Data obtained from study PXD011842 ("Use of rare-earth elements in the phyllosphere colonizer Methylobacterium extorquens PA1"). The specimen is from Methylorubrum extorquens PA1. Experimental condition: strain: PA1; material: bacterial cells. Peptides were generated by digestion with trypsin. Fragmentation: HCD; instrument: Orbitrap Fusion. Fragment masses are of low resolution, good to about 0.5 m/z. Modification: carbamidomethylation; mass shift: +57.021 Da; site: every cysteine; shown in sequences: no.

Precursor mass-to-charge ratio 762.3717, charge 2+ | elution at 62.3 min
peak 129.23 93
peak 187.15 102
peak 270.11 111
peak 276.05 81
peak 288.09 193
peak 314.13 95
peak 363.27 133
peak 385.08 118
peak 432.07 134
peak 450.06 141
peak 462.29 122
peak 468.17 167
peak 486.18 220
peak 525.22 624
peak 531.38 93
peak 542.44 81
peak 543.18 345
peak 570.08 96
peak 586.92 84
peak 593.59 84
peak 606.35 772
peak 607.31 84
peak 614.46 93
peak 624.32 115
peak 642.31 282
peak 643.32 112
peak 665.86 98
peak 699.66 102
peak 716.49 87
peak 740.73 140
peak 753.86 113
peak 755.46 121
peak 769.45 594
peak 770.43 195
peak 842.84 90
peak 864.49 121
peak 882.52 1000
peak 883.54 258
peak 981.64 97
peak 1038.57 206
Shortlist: {"(pyro)-QSGETGVLYGSVSTR": 0.99}
PTMs: cyclisation to pyroglutamate on the N-terminus | Elemental formula: C64H102N18O25 | Precursor error: +1.6 ppm | Cleavages seen: 9 of 14 | Protein's organism: Methylorubrum extorquens | Precursor neutral mass: 1522.729 Da | Residues the ladder does not order: Q1-E4, G10-S11, T14-R15
Fragment annotation: y2 (276.05) | y3 (363.27) | b4 (385.08) | y4 (462.29) | b5-H2O (468.17) | b5 (486.18) | b6-H2O (525.22) | y5-H2O (531.38) | b6 (543.18) | y6 (606.35) | y6+i (607.31) | b7-H2O (624.32) | b7 (642.31) | b7+i (643.32) | b8 (755.46) | y7 (769.45) | y7+i (770.43) | y8-H2O (864.49) | y8 (882.52) | y8+i (883.54) | y9 (981.64) | y10 (1038.57)